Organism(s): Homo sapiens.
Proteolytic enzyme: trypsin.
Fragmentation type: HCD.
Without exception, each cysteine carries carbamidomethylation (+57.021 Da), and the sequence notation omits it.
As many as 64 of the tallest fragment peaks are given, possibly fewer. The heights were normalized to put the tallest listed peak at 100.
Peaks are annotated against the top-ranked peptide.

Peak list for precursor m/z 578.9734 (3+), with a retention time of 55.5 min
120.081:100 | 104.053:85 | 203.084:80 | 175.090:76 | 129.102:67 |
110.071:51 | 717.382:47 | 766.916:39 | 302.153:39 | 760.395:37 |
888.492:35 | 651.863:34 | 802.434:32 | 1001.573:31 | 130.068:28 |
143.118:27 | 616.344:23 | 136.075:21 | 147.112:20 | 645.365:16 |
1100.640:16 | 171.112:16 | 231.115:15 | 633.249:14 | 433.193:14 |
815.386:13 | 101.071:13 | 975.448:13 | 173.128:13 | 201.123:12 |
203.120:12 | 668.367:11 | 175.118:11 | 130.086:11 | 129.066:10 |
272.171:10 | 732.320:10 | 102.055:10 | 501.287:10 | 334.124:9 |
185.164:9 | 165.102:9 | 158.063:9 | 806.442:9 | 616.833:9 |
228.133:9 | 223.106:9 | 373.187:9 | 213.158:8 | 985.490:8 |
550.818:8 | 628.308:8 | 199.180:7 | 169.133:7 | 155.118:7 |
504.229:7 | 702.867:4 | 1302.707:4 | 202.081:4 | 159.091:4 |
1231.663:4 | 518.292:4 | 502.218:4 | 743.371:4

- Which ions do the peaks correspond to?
  147.112 y1 +K, 645.365 y5, 760.395 y6 +D, 888.492 y7 +K, 1001.573 y8 +I, 501.287 y8++, 1100.640 y9 +V, 550.818 y9++, 616.344 y10++ +M, 1302.707 y11 +A, 651.863 y11++, 717.382 y12++ +M, 766.916 y13++ +V, 802.434 y14++ +A, 203.084 b2 +MA, 302.153 b3 +V, 433.193 b4 +M, 504.229 b5 +A, 129.102 y1-H2O, 130.086 y1-NH3, 743.371 y6-NH3, 175.090 a2, 143.118 internal AV-CO, 171.112 internal AV, 185.164 internal VI-CO, 203.120 internal VM-CO, 213.158 internal VI, 228.133 internal LN, 231.115 internal VM, 334.124 internal MAM, 373.187 internal AVMA, 104.053 imm(M)

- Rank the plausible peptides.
  MAVMAMVIKDDRLNK - 99%